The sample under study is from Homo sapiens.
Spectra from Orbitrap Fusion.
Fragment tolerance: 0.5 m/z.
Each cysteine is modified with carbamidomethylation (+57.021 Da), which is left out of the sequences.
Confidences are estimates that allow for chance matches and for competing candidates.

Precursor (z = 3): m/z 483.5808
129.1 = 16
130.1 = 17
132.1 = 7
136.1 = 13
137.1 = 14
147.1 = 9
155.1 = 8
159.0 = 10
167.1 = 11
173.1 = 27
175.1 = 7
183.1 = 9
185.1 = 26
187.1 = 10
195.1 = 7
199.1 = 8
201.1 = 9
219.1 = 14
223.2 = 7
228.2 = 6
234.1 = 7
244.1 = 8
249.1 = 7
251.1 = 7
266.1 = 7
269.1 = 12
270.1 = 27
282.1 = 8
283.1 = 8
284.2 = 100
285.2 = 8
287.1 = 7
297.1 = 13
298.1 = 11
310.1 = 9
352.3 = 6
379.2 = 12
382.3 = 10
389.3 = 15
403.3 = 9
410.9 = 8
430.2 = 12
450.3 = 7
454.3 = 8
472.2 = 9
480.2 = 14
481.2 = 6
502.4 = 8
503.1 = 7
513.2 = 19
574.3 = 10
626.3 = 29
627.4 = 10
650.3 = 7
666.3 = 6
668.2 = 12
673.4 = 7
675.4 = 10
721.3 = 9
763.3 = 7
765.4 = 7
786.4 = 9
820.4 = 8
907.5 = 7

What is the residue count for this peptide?
The peptide has 12 residues.

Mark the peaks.
185.1 y1 +R(+10.01)
284.2 y2 +V
513.2 y4 +ND
626.3 y5 +I
763.3 y6 +H
382.3 y6²⁺
820.4 y7 +G
410.9 y7²⁺
907.5 y8 +S
454.3 y8²⁺
379.2 y10³⁺ +LN
167.1 y1-H2O
266.1 y2-H2O
297.1 b2-H2O
403.3 b7-H2O²⁺
574.3 b10-H2O²⁺
287.1 a2
159.0 imm. W
627.4 y5 isotope

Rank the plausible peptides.
QWLNSGHINDVR(+10.01)
Reliability: confident, 99%

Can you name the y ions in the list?
y1, y2, y4, y5, y6, y7, y8 and y10.

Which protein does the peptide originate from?
Protein phosphatase 1 regulatory subunit 12A (PPP1R12A, O14974), residues 183 to 194.